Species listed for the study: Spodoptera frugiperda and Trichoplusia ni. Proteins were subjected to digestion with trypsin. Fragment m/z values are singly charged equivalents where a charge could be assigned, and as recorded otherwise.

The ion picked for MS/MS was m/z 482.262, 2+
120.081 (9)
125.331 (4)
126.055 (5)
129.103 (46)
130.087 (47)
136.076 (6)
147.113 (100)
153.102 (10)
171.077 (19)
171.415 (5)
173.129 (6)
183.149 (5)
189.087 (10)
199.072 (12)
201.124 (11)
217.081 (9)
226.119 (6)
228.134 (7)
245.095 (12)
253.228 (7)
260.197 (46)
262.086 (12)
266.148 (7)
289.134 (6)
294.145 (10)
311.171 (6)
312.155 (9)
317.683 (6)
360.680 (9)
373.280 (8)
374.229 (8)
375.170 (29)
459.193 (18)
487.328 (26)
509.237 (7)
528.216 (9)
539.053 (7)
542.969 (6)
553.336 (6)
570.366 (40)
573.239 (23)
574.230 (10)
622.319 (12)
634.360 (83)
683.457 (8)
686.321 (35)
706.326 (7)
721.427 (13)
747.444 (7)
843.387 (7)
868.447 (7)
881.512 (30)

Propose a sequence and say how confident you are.
ESIM(+15.99)NLIK
P(correct): 0.99

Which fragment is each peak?
y1 at 147.113; y2 at 260.197; y3 at 373.280; y4 at 487.328; y5 at 634.360; y5++ at 317.683; y6 at 747.444; y6++ at 374.229; b2 at 217.081; y1-H2O at 129.103; y1-NH3 at 130.087; b2-H2O at 199.072; b3-H2O at 312.155; b4-H2O at 459.193; b5-H2O at 573.239; b6-H2O at 686.321; a2 at 189.087; internal-SI-CO at 173.129; internal-SI at 201.124; internal-NL at 228.134; internal-M(+15.99)N at 262.086; internal-IM(+15.99)N at 375.170

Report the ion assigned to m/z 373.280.
mz=373.280; ion=y3; description=the last 3 residues (LIK), charge 1+